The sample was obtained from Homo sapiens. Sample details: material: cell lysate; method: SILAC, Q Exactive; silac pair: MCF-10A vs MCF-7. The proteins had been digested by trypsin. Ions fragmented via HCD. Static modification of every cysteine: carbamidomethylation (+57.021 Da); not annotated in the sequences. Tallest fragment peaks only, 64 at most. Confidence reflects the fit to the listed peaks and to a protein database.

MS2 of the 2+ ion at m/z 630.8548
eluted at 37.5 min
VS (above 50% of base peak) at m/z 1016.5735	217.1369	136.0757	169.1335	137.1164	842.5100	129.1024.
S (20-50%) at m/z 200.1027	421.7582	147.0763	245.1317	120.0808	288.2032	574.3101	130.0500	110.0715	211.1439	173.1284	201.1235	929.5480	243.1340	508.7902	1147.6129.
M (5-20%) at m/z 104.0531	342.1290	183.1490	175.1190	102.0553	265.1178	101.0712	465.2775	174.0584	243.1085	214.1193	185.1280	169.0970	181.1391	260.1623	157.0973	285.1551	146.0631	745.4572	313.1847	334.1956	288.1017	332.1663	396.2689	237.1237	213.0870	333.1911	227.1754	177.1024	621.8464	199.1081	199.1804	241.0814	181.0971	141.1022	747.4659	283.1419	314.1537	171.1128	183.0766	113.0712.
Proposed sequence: IMSSPLSKELR [confident]
Calculated monoisotopic mass: 1259.6908 Da; Error: +3.4 ppm; Backbone bonds with an ion: 7 of 10; Stretches of unproven order: L6-E9
Labelled peaks: 102.0553 immonium E, 104.0531 immonium M, 175.1190 y1+, 217.1369 a2+, 245.1317 b2+, 288.2032 y2+, 314.1537 b3-H2O+, 332.1663 b3+, 421.7582 y7++, 465.2775 y8++, 508.7902 y9++, 574.3101 y10++, 621.8464 p-H2O++, 745.4572 y6+, 842.5100 y7+, 929.5480 y8+, 1016.5735 y9+, 1147.6129 y10+